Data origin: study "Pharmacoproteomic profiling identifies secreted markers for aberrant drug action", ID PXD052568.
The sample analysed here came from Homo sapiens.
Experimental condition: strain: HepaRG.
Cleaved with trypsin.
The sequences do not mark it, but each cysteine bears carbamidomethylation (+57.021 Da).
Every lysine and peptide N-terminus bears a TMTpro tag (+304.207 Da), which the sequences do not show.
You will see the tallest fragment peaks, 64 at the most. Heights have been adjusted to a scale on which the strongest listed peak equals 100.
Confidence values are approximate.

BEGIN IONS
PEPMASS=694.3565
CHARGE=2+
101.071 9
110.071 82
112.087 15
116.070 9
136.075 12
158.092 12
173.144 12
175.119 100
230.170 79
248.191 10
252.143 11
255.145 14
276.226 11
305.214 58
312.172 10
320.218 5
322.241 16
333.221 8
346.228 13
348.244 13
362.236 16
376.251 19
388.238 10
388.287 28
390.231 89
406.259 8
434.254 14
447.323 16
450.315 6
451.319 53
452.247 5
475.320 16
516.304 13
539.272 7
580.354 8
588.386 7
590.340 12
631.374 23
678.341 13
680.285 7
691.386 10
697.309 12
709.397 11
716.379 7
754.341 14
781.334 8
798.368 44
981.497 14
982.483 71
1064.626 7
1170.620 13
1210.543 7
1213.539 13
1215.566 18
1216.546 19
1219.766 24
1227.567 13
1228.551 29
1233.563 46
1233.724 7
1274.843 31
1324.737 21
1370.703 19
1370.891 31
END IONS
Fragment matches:
y1 +R: 175.12
y6: 798.37
b1 +G: 362.24
b2 +I: 475.32
b3 +D: 590.34
b4 +T: 691.39
y1-NH3: 158.09
y5-NH3: 680.29
y6-NH3: 781.33
a2: 447.32
immonium Q: 101.07
immonium H: 110.07
immonium R-NH3: 112.09
cleaved tag: 305.21
Peptide call: GIDTPQCHR
How sure: strong, 95%
Modified residues: only the fixed ones
Molecular formula: C51[13C]7H95N17[15N]2O18S
Calculated monoisotopic mass: 1386.6999 Da
Share of listed intensity explained: 30%
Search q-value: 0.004
Species: Homo sapiens
Order taken from the database: P5-H8